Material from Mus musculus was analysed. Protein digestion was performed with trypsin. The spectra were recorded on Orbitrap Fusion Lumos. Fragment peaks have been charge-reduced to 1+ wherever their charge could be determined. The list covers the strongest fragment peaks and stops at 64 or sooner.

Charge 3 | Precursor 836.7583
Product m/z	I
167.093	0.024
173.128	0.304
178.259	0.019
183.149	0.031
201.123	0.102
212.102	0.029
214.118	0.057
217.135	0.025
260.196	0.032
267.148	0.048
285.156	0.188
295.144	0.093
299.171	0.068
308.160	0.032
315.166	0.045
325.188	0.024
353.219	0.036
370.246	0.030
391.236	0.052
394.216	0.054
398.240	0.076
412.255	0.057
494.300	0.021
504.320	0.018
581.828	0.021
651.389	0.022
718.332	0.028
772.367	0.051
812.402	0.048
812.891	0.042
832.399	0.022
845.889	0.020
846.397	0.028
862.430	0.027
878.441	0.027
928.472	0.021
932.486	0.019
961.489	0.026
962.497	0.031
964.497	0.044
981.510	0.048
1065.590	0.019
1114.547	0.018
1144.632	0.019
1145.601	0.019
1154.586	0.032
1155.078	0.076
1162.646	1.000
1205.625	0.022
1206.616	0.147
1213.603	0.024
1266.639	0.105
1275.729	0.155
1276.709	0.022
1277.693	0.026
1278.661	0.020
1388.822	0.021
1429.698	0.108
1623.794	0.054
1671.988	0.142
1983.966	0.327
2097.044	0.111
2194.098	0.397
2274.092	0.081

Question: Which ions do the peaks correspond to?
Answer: y2 = 260.196, y3 = 391.236, y4 = 504.320, y5 = 651.389, y8 = 981.510, y11 = 1266.639, y12 = 1429.698, y13 = 1623.794, y13(2+) = 812.402, y17 = 1983.966, y18 = 2097.044, y19 = 2194.098, b2 = 201.123, b3 = 315.166, a2 = 173.128, int. INP = 325.188

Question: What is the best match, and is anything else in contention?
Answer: SINPLGGFVH(cam)YGEVTNDFIMLK
Conf.: probable

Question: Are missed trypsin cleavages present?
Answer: Missed sites: 0.